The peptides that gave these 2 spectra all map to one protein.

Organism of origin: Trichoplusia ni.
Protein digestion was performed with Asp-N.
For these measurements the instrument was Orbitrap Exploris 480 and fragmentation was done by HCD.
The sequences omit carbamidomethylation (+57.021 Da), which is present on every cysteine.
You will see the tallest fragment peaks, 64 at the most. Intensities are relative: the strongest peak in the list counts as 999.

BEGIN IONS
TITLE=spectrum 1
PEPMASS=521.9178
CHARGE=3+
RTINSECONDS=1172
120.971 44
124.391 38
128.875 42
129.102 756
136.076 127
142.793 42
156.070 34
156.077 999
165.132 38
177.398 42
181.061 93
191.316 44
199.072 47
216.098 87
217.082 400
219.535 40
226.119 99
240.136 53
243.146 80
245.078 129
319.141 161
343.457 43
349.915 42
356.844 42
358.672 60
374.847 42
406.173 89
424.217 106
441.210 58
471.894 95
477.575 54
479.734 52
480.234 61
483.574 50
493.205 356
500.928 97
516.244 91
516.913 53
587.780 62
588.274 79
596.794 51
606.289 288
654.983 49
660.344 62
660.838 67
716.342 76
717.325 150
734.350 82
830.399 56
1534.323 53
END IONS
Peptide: DEKSQNKQISSYH (99%)
Assignments: y1 (156.077) | a2 (217.082) | y4 (493.205) | y5 (606.289) | y2 (319.141) | y6-NH3 (717.325) | b2 (245.078) | Imm-Y (136.076) | p-NH3^3+ (516.244) | y3 (406.173) | int SQ (216.098) | y6 (734.350) | int NK (243.146) | y5-H2O (588.274) | y6-H2O (716.342) | y11^2+ (660.344) | y10-NH3^2+ (587.780) | y8-NH3^2+ (480.234) | y6-H2O^2+ (358.672) | b7 (830.399) | b8^2+ (479.734) | y12^3+ (483.574)

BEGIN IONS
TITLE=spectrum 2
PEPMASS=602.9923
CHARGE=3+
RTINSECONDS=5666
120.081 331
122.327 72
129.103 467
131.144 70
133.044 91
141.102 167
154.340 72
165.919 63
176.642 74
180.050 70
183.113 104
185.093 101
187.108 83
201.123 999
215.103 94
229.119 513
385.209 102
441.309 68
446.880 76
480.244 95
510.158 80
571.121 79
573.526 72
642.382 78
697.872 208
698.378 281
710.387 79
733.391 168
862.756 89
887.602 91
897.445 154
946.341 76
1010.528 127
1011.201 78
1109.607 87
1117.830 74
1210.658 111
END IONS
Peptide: DLIAPSTVIKTGMKADF (99%)
Assignments: a2 (201.123) | b2 (229.119) | Imm-F (120.081) | b7 (698.378) | y13^2+ (697.872) | y14^2+ (733.391) | y8 (897.445) | y9 (1010.528) | y11 (1210.658) | int PSTV (385.209) | int PS (185.093) | y4 (480.244) | y10 (1109.607)

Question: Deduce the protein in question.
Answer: Chromodomain-helicase-DNA-binding protein 7 (LOC113501251, A0A7E5WBN9).